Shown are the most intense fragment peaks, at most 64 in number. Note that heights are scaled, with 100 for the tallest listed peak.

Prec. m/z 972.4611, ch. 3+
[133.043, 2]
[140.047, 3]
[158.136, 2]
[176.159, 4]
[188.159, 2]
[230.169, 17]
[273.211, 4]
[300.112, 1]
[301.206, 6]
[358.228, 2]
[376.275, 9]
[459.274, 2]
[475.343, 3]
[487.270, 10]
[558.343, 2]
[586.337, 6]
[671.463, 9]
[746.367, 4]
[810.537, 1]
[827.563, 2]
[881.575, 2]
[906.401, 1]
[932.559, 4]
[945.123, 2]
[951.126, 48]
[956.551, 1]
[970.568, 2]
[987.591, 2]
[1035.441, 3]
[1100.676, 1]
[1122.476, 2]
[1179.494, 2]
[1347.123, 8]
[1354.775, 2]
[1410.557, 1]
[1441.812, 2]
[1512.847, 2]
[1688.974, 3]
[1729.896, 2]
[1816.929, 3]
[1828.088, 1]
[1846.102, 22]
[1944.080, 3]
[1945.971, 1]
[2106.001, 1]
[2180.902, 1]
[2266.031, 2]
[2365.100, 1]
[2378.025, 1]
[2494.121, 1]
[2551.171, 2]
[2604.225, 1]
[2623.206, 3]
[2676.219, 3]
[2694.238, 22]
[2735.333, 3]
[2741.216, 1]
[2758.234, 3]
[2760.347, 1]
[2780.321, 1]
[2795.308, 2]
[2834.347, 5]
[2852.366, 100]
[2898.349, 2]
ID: (+229.16)-AGEVC(+57.02)C(+57.02)ESGC(+57.02)ASGNM(+15.99)IC(+57.02)RPVVK(+229.16)
Chance of being right: 0.99
Competing matches: -
Molecular formula: C111[13C]8H201N33[15N]2O39S5 | Calculated mass: 2914.3634 Da | Error: -0.6 ppm | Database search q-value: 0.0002 | Taxon: Nematostella vectensis | Observed mass: 2914.361 Da
Interpreted peaks:
- immonium C(cam), 133.043
- tag ion, 230.169
- a1, 273.211
- b1, 301.206
- b2, 358.228
- y1, 376.275
- a3, 459.274
- y2, 475.343
- b3, 487.270
- a4, 558.343
- b4, 586.337
- y4, 671.463
- b5, 746.367
- y5-17, 810.537
- y5, 827.563
- b6, 906.401
- p-64^3, 951.126
- y6-17, 970.568
- y6, 987.591
- b7, 1035.441
- y7, 1100.676
- b8, 1122.476
- b9, 1179.494
- y10-64, 1354.775
- b11, 1410.557
- y11-64, 1441.812
- y12-64, 1512.847
- y14-64, 1729.896
- y15-64, 1816.929
- y16-64, 1945.971
- y17-64, 2106.001
- b18-64, 2180.902
- y18-64, 2266.031
- y19-64, 2365.100
- y21-64, 2551.171

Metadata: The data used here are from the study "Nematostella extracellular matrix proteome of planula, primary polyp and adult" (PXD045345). The specimen is from Nematostella vectensis. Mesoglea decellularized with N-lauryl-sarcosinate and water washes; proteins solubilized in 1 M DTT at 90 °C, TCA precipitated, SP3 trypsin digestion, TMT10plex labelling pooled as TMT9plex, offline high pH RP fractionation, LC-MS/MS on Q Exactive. Sample details: material: decellularized mesoglea (extracellular matrix). Proteolysis was carried out with trypsin. For these measurements the instrument was Q Exactive.